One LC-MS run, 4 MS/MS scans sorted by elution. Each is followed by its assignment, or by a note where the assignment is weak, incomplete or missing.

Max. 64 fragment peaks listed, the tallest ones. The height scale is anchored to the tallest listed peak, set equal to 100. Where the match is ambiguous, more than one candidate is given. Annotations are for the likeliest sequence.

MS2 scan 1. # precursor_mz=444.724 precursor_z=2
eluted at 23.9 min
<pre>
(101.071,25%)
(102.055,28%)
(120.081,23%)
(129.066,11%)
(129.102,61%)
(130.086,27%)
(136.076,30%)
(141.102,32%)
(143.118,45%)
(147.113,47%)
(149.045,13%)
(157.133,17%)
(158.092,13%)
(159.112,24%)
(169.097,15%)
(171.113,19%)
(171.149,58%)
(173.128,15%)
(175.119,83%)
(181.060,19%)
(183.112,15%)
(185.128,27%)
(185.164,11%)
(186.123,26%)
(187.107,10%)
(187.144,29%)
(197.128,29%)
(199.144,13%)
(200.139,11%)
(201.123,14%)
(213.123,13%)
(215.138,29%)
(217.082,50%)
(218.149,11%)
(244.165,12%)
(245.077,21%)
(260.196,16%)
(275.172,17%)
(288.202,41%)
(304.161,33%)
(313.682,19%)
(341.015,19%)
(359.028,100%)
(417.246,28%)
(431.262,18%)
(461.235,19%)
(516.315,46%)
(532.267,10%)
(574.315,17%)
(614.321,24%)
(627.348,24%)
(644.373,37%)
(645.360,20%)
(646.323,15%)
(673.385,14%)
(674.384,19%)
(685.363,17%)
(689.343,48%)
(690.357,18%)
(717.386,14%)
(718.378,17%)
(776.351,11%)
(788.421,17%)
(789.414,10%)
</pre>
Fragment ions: 101.071 = imm(Q), 102.055 = imm(E), 158.092 = y1-NH3, 175.119 = y1, 217.082 = a2, 245.077 = b2, 288.202 = y2, 313.682 = y5-H2O^2, 417.246 = y3, 516.315 = y4, 627.348 = y5-NH3, 644.373 = y5
What it could be:
- N(+0.98)EQVEIR, probability 0.98

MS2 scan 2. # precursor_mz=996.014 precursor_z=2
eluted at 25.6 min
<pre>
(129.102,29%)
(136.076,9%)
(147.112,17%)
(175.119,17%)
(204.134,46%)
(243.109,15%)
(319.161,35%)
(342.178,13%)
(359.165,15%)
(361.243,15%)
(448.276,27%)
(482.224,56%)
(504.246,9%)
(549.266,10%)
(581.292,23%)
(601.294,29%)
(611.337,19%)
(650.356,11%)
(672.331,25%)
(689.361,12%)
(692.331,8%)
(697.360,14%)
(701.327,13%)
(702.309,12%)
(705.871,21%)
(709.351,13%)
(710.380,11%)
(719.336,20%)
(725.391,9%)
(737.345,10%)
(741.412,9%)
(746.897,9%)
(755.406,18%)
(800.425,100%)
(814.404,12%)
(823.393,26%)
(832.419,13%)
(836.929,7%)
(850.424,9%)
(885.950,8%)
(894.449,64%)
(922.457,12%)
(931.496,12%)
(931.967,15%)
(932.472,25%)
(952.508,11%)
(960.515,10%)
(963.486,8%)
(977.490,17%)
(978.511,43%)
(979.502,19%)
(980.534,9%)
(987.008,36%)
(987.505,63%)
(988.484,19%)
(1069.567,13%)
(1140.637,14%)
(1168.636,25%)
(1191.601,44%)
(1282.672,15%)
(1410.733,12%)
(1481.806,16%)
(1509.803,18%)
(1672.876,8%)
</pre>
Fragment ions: no ion series assigned
What it could be: unknown

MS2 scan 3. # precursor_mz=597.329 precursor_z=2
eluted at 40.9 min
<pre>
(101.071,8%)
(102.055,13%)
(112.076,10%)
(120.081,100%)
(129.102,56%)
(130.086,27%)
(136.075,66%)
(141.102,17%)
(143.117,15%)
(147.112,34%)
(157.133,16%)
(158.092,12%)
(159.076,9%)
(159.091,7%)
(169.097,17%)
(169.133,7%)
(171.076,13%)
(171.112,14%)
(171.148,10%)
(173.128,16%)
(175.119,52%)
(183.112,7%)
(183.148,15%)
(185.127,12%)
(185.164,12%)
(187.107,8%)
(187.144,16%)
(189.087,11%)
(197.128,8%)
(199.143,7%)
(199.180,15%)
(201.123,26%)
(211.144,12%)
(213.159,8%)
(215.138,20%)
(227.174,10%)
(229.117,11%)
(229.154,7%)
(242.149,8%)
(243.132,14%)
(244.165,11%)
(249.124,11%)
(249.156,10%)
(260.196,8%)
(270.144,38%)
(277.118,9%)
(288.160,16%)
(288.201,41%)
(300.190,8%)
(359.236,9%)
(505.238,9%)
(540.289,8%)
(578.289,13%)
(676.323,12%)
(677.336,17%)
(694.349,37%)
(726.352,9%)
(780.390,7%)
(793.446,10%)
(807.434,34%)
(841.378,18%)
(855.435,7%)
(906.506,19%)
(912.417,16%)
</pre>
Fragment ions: 136.075 = imm(Y), 158.092 = y1-NH3, 171.076 = b2-H2O, 175.119 = y1, 189.087 = b2, 242.149 = int LGA, 270.144 = b3-H2O, 288.160 = b3, 288.201 = y2, 300.190 = int TVV, 677.336 = y6-NH3, 694.349 = y6, 807.434 = y7, 906.506 = y8
What it could be:
- STVVLGAYDLR, probability 0.99

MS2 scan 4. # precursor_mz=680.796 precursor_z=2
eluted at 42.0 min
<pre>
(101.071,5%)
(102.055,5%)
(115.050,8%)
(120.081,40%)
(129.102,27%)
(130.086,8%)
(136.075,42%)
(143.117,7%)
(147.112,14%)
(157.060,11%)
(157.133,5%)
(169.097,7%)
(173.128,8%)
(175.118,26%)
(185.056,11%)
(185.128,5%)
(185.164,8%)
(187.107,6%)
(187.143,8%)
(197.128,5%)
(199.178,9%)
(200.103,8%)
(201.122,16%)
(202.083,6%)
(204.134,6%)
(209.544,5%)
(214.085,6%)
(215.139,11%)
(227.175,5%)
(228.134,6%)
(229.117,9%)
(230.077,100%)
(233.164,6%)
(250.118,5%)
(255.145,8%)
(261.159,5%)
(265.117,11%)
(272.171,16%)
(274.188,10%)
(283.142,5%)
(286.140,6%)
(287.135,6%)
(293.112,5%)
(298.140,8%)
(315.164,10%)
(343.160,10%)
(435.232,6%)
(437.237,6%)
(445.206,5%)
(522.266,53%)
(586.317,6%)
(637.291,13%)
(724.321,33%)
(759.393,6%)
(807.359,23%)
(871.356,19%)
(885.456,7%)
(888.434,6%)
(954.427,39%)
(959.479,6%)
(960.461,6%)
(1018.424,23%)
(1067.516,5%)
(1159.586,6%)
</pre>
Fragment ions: 120.081 = imm(F), 136.075 = imm(Y), 175.118 = y1, 201.122 = int N(+0.98)I-CO, 202.083 = a2, 229.117 = int N(+0.98)I, 230.077 = b2, 233.164 = int IF-CO, 255.145 = y2-NH3, 261.159 = int IF, 272.171 = y2, 315.164 = a3, 343.160 = b3, 435.232 = y3, 522.266 = y4, 637.291 = y5, 724.321 = y6, 807.359 = y7-CH4SO, 871.356 = y7, 954.427 = y8-CH4SO, 1018.424 = y8, 1067.516 = y9-CH4SO
What it could be:
- NN(+0.98)IFM(+15.99)SN(+0.98)SYPR, probability 0.75
- N(+0.98)NIFM(+15.99)SN(+0.98)SYPR, probability 0.25
Localization is not certain.

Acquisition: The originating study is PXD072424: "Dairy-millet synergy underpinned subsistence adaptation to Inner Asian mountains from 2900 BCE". Organism of origin: Homo sapiens. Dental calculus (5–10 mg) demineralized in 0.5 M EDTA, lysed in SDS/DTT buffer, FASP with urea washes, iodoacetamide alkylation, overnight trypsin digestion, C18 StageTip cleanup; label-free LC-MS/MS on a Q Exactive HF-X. Sample details: material: dental calculus; extract: EDTA demineralization, FASP tryptic digest. Proteins were proteolysed with trypsin.